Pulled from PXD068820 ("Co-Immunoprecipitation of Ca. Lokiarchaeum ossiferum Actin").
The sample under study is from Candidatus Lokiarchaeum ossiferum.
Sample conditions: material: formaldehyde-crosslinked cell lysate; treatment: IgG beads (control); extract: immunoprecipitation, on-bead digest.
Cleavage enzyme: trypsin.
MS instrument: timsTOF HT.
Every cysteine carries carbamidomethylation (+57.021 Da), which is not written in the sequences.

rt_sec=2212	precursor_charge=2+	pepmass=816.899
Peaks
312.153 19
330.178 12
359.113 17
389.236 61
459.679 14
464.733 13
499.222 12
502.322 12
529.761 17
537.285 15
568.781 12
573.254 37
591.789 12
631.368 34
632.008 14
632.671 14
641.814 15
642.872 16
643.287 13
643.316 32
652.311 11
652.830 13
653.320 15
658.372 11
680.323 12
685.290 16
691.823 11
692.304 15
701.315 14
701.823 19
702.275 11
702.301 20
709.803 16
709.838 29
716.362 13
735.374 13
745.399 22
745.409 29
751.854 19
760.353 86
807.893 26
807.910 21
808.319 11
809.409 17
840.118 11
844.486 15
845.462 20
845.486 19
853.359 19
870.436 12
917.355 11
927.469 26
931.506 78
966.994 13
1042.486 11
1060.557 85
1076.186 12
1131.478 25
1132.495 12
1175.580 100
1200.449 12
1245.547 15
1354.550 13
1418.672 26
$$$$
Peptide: LTDQDESVNEIIEK (very high)
PTMs: none; Elemental formula: C68H113N17O29; Cleavages seen: 11 of 13; Source protein: Trehalose/maltose import ATP-binding protein MalK (NEF87_000752, A0ABY6HQ13); Protein's organism: Candidatus Lokiarchaeum; Precursor neutral mass: 1631.783 Da; Stretches of unproven order: I12-K14
Peaks accounted for:
m/z 312.153: b3-H2O
m/z 389.236: y3
m/z 502.322: y4
m/z 573.254: b5
m/z 631.368: y5
m/z 643.316: y11-H2O++
m/z 652.311: y11++
m/z 701.315: y12-NH3++
m/z 702.301: b6
m/z 709.838: y12++
m/z 745.409: y6
m/z 751.854: y13-NH3++
m/z 760.353: y13++
m/z 807.893: precursor-H2O++
m/z 844.486: y7
m/z 931.506: y8
m/z 1060.557: y9
m/z 1131.478: b10
m/z 1175.580: y10
m/z 1418.672: y12